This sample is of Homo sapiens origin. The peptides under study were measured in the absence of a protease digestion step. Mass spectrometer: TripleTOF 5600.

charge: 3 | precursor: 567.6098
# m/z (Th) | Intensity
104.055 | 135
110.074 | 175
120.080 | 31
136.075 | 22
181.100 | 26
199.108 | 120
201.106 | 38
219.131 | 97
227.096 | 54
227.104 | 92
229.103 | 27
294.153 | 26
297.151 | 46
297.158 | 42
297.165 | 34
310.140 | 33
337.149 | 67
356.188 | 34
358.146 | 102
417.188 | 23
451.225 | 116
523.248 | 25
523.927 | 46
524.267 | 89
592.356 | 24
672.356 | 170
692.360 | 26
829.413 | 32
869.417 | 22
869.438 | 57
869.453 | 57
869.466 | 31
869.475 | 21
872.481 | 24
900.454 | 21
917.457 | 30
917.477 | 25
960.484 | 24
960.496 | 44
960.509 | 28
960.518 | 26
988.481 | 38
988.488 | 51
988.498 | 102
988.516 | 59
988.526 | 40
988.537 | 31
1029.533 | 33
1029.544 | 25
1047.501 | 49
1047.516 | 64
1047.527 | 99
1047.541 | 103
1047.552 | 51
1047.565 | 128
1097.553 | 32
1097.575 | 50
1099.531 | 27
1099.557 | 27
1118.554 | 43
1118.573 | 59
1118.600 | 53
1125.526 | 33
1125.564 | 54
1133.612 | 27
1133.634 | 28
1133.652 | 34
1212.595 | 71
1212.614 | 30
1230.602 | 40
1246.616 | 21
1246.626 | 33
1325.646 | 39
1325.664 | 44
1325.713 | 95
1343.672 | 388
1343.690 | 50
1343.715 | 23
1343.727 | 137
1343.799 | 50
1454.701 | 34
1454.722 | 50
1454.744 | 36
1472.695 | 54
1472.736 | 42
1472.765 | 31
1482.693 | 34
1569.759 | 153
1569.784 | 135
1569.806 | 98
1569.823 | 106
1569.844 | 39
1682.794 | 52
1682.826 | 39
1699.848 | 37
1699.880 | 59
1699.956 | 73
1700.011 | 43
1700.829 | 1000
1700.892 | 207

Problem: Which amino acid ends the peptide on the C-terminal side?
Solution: It is leucine or isoleucine (L/I).

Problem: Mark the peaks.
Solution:
* 219.131 = y2 +SI
* 356.188 = y3 +H
* 1047.541 = y9
* 524.267 = y9++
* 1118.573 = y10 +A
* 1246.626 = y11 +Q
* 1343.690 = y12 +P
* 672.356 = y12++
* 1472.736 = y13 +E
* 1569.784 = y14 +P
* 229.103 = b2 +MP
* 358.146 = b3 +E
* 1482.693 = b13
* 1029.533 = y9-H2O
* 1325.664 = y12-H2O
* 1454.722 = y13-H2O
* 201.106 = a2
* 1454.701 = a13
* 1700.829 = parent
* 297.158 = int. PQA
* 104.055 = immonium M
* 110.074 = immonium H
* 120.080 = immonium F
* 136.075 = immonium Y

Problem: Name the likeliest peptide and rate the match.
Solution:
1. MPEPQAPGRYFAHSI - 0.99

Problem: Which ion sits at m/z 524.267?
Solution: Assignment for m/z 524.267: y9++, i.e. the last 9 residues (PGRYFAHSI), charge 2+.

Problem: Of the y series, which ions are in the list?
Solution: y2, y3, y9, y10, y11, y12, y13 and y14.

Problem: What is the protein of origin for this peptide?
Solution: Immunoglobulin heavy constant mu (IGHM, P01871), residues 383 to 397; the same sequence is also encoded elsewhere (other genes: 1).

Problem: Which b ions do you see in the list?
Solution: b2, b3 and b13.